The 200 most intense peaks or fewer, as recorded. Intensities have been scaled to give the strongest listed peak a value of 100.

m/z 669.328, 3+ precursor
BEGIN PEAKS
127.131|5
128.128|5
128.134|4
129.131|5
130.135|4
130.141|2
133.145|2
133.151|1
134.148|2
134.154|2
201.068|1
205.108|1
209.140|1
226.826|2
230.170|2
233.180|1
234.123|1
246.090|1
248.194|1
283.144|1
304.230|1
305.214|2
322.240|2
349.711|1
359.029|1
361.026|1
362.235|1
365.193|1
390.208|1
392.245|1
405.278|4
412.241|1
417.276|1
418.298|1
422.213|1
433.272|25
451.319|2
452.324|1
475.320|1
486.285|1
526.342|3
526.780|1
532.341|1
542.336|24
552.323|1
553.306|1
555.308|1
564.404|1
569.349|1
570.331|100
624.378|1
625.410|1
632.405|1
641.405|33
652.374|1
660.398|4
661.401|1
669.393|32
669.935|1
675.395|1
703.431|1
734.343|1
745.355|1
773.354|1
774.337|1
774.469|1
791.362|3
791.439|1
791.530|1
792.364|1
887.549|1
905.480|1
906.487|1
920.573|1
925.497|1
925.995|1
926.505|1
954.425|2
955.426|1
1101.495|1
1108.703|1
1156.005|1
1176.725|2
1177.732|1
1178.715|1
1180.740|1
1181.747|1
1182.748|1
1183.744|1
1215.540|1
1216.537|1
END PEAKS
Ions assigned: y4 390.208; y7 734.343; y8 791.362; y9 954.425; y10 1101.495; y11 1215.540; b1 362.235; b2 475.320; b3 532.341; b4 660.398; b5 791.439; b6 905.480; y8-H2O 773.354; y8-NH3 774.337; a4 632.405; cleaved tag 305.214; reporter ion 127.131; reporter ion 128.128; reporter ion 128.134; reporter ion 129.131; reporter ion 130.135; reporter ion 130.141; reporter ion 133.145; reporter ion 133.151; reporter ion 134.148; reporter ion 134.154; b4 iso1 661.401; y8 iso1 792.364; b6 iso1 906.487; y9 iso1 955.426; y11 iso1 1216.537
Candidate: (+304.21)-GLGQMNFYGTNESGAR (prob. 90%)
Mods: a TMTpro tag on the N-terminus; Elemental formula: C79[13C]7H133N23[15N]2O28S; Calculated monoisotopic mass: 2004.9648 Da; Bonds covered: 10 of 15; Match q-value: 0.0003; Organism: Bdellovibrio bacteriovorus; Residues whose order the peaks leave open: T10-E12, S13-R16

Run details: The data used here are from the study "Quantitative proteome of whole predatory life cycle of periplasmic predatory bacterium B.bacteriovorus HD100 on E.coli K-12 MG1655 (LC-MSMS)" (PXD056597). The sample analysed here came from Bdellovibrio bacteriovorus HD100. Recorded for this sample: strain: HD100 and K-12 MG1655; material: cell pellet; genotype: wild type; medium: Ca/HEPES buffer. enzyme=trypsin. Spectra from Orbitrap Fusion Lumos.